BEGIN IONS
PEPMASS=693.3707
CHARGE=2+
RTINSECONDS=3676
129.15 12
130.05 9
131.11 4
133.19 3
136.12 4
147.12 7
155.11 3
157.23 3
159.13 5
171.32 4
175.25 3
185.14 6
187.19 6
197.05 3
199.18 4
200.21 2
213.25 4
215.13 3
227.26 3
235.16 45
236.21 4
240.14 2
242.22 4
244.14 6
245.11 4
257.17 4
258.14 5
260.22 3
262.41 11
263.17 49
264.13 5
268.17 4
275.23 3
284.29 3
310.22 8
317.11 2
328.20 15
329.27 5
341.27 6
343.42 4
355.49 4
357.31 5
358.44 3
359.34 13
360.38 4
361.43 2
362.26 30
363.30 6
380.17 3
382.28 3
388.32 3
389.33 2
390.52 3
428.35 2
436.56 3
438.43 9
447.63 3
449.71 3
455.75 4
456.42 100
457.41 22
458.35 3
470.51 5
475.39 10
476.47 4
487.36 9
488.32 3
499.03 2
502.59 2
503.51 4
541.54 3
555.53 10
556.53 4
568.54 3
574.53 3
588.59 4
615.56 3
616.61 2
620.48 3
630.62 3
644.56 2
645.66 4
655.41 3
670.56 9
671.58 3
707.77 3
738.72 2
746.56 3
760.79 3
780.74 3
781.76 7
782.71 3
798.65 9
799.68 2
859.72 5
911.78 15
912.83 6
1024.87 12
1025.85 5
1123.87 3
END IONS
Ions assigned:
  262.41 y2+
  359.34 y3+
  456.42 y4+
  555.53 y5+
  670.56 y6+
  798.65 y7+
  911.78 y8+
  1024.87 y9+
  1123.87 y10+
  263.17 b2+
  362.26 b3+
  475.39 b4+
  588.59 b5+
  129.15 y1-H2O+
  438.43 y4-H2O+
  235.16 a2+
  360.38 y3+ isotope
  363.30 b3+ isotope
  476.47 b4+ isotope
  556.53 y5+ isotope
  671.58 y6+ isotope
  799.68 y7+ isotope
  912.83 y8+ isotope
  1025.85 y9+ isotope
Ranked matches:
1. DFVLLQDVPPDK (99%)
Chemical formula: C64H100N14O20; Monoisotopic mass: 1384.7238 Da; Precursor error: +2.2 ppm; Intensity explained: 54%; Bond coverage: 9 of 11; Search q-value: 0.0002; From protein: Hexosyltransferase (B3GNT3, A0A8D0USZ1); Location: 93-104; Species: Sus scrofa

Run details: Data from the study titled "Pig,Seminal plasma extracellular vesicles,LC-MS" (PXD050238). The sample derives from Sus scrofa domesticus. The sample: strain: Yorkshire; material: seminal plasma extracellular vesicles; extract: ultracentrifugation-isolated vesicles, urea lysis, FASP trypsin digest. Digest: trypsin. Spectra from Orbitrap Fusion, fragmentation method HCD. Fragment m/z values are accurate only to about 0.5.